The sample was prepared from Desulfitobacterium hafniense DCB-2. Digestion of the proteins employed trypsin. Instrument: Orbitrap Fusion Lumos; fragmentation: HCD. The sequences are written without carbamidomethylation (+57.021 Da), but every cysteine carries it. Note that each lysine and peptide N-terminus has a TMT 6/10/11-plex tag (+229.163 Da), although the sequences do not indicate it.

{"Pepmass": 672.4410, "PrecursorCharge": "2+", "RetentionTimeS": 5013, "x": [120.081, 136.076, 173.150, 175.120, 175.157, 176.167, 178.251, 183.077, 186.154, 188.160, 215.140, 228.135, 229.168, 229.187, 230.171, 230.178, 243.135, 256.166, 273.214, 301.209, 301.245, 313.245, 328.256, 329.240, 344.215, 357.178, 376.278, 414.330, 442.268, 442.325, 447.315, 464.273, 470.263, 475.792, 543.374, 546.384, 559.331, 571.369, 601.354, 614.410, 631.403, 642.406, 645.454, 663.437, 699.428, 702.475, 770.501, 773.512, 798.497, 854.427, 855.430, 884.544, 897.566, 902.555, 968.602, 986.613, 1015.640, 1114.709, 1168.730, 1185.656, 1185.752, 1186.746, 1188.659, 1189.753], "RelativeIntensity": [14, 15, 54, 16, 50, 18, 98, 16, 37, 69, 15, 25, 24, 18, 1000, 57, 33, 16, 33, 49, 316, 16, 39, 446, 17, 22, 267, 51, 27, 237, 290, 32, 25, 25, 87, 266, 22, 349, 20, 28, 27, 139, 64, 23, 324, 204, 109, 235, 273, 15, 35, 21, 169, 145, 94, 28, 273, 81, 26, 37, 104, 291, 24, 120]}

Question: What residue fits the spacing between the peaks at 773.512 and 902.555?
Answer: The match is glutamate (E): gap 129.043, residue mass 129.043.

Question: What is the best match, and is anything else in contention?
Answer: VLEAGVVAK
Posterior probability: 99%

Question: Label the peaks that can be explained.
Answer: 215.140 int(LE-28) | 228.135 int(AGV) | 230.171 tag ion | 243.135 int(LE) | 256.166 int(GVV) | 301.245 a1 | 329.240 b1 | 357.178 int(EAGV) | 376.278 y1 | 414.330 a2 | 442.325 b2 | 447.315 y2 | 543.374 a3 | 546.384 y3 | 571.369 b3 | 614.410 a4 | 642.406 b4 | 645.454 y4 | 663.437 parent-18^2 | 699.428 b5 | 702.475 y5 | 770.501 a6 | 773.512 y6 | 798.497 b6 | 884.544 y7-18 | 897.566 b7 | 902.555 y7 | 968.602 b8 | 1015.640 y8

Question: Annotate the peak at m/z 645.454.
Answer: The ion y4 gives the peak at m/z 645.454; it corresponds to the last 4 residues (VVAK), charge 1+.

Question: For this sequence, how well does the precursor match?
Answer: Theoretical m/z = 672.4368, thus error = +6.3 ppm.

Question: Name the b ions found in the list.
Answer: b1, b2, b3, b4, b5, b6, b7 and b8.